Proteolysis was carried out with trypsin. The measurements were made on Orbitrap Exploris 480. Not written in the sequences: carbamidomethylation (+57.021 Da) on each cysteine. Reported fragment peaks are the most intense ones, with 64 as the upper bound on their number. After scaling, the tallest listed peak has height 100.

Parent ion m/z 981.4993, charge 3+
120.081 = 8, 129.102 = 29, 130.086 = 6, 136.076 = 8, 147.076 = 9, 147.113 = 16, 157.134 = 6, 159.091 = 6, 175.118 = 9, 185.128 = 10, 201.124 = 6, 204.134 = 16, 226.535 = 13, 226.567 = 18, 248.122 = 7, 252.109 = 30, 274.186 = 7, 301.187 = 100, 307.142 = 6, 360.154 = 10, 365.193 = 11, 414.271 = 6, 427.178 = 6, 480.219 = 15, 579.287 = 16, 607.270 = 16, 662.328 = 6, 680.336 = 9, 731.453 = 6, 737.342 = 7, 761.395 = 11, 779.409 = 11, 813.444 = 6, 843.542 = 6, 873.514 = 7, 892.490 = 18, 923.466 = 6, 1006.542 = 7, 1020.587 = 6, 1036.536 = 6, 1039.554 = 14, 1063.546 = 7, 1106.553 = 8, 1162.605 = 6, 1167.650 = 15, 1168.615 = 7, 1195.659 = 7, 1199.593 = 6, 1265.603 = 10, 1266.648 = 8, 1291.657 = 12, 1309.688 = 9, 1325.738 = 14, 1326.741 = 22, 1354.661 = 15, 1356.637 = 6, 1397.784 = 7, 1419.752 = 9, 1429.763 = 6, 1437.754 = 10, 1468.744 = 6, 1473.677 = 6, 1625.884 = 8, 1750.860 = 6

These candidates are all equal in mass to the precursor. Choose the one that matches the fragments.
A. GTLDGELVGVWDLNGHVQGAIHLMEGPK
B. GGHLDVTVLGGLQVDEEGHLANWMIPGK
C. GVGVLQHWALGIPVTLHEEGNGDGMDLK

Best fit: B

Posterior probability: 99%
Labelled peaks: y3 at 301.187, b3 at 252.109, y1-H2O at 129.102, b9 at 892.490, b6 at 579.287, y2 at 204.134, y1 at 147.113, b5 at 480.219, b8-H2O at 761.395, b8 at 779.409, b4 at 365.193, int(LA) at 185.128, b7 at 680.336, b22++ at 1106.553, y4 at 414.271, b7-H2O at 662.328, y1-NH3 at 130.086, b23++ at 1199.593, int(LA-CO) at 157.134, imm W at 159.091, int(VT) at 201.124